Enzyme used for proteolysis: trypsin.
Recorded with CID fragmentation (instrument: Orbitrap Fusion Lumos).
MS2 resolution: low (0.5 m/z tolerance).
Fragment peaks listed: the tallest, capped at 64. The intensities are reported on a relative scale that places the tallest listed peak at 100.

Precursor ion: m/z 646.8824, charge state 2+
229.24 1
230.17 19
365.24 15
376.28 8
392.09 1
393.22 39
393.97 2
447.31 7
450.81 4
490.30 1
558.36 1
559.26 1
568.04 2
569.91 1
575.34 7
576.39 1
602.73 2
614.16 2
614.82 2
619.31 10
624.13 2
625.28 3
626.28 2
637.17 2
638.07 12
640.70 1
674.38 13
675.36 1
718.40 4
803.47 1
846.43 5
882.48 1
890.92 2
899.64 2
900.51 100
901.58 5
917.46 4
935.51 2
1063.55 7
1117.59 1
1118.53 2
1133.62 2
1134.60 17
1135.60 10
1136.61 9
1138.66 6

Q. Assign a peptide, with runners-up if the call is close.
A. (tmt)-YPEVQAK(tmt) 0.99

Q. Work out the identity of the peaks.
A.
| m/z | ion |
|---|---|
| 365.24 | a(1) |
| 376.28 | y(1) |
| 393.22 | b(1) |
| 447.31 | y(2) |
| 450.81 | y(6)++ |
| 575.34 | y(3) |
| 576.39 | y(3) 13C |
| 619.31 | b(3) |
| 638.07 | p-H2O++ |
| 674.38 | y(4) |
| 675.36 | y(4) 13C |
| 718.40 | b(4) |
| 846.43 | b(5) |
| 900.51 | y(6) |
| 901.58 | y(6) 13C |
| 917.46 | b(6) |